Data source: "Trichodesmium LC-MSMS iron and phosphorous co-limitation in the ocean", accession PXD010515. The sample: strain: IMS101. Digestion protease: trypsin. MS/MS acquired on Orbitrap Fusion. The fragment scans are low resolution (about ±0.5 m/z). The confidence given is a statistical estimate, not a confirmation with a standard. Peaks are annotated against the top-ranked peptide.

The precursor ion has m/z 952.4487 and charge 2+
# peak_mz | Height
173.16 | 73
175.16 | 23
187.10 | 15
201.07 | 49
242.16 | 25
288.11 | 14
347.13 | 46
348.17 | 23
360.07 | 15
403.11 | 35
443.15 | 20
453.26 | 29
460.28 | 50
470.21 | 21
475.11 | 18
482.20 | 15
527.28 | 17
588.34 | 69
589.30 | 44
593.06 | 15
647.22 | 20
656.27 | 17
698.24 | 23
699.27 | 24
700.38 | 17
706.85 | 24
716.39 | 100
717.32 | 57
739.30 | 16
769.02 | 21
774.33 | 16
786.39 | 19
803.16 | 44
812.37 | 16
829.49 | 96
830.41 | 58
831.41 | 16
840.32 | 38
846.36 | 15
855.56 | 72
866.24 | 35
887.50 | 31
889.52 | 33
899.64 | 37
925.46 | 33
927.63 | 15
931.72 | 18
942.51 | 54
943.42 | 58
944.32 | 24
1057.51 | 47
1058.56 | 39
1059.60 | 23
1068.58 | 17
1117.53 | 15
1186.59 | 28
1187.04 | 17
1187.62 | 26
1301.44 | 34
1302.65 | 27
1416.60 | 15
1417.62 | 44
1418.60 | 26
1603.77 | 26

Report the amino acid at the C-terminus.
Arginine, symbol R.

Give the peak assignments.
a2 (173.16) | y1 (175.16) | b2 (201.07) | y3 (347.13) | y4-17 (443.15) | y4 (460.28) | b5-18 (470.21) | y5 (588.34) | y6-18 (698.24) | y6-17 (699.27) | y6 (716.39) | y6 M+1 (717.32) | y7-17 (812.37) | y7 (829.49) | y7 M+1 (830.41) | y8 (942.51) | precursor-18(2+) (943.42) | y9 (1057.51) | y9 M+1 (1058.56) | y10 (1186.59) | y11 (1301.44) | y12 (1416.60)

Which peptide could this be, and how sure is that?
1. TVTGEDDEDLIQQIGDR: 0.99

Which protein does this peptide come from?
Uncharacterized protein (Tery_1809, Q114K8), residues 45 to 61.

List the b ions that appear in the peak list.
b2.